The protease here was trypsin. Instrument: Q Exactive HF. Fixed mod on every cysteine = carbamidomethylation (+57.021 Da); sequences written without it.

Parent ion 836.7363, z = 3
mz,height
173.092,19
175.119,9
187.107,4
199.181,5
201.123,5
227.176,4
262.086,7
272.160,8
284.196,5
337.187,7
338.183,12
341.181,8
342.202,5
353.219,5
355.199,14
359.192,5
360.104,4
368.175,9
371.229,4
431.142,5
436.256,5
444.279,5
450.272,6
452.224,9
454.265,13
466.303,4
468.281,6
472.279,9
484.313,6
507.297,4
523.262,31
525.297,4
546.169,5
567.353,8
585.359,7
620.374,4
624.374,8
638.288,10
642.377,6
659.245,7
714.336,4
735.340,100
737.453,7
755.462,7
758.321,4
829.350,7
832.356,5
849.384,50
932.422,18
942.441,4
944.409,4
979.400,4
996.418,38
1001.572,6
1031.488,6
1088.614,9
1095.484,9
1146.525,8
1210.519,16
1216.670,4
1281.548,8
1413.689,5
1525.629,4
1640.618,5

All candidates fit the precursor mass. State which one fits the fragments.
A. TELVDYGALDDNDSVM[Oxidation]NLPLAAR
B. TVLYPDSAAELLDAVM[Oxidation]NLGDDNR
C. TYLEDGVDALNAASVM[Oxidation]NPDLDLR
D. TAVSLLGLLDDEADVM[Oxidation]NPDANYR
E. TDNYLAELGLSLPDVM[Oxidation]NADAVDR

Result: D, TAVSLLGLLDDEADVM[Oxidation]NPDANYR.

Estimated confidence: 0.99
Annotation:
  175.119 y1
  338.183 y2
  452.224 y3
  523.262 y4
  638.288 y5
  735.340 y6
  368.175 y6++
  849.384 y7
  996.418 y8
  1095.484 y9
  1210.519 y10
  1281.548 y11
  1525.629 y13
  173.092 b2
  272.160 b3
  359.192 b4
  472.279 b5
  585.359 b6
  642.377 b7
  755.462 b8
  832.356 y7-NH3
  932.422 y8-CH4SO
  979.400 y8-NH3
  1031.488 y9-CH4SO
  341.181 b4-H2O
  454.265 b5-H2O
  567.353 b6-H2O
  624.374 b7-H2O
  737.453 b8-H2O
  444.279 a5
  187.107 internal VS
  201.123 internal SL
  262.086 internal M[Oxidation]N
  284.196 internal LLG
  360.104 internal DDE
  371.229 internal AVSL
  431.142 internal DDEA
Probable co-eluting peptide: LLDIQSPELAIVFGR [z=2] - b2 227.176, b3 342.202, y9 1001.572, y10 1088.614, y11 1216.670